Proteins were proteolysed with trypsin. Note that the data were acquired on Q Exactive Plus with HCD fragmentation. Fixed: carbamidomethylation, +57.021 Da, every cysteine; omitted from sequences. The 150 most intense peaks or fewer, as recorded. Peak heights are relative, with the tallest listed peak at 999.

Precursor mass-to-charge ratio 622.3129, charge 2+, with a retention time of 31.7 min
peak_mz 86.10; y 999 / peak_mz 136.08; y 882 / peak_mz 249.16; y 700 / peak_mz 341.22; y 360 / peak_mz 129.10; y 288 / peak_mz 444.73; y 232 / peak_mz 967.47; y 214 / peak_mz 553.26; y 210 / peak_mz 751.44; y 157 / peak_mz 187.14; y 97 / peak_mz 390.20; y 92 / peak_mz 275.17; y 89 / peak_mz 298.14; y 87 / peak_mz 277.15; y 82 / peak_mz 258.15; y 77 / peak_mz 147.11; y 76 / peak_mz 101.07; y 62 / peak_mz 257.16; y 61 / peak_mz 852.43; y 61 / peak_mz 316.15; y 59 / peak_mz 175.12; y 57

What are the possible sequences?
LYDSLVYDQK
Posterior probability: 99%

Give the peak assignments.
86.10 = imm. L/I | 101.07 = imm. Q | 129.10 = y1-H2O | 136.08 = imm. Y | 147.11 = y1 | 249.16 = a2 | 257.16 = y2-H2O | 258.15 = y2-NH3 | 275.17 = y2 | 277.15 = b2 | 298.14 = DSL-H2O internal | 316.15 = DSL internal | 390.20 = y3 | 553.26 = y4 | 967.47 = y8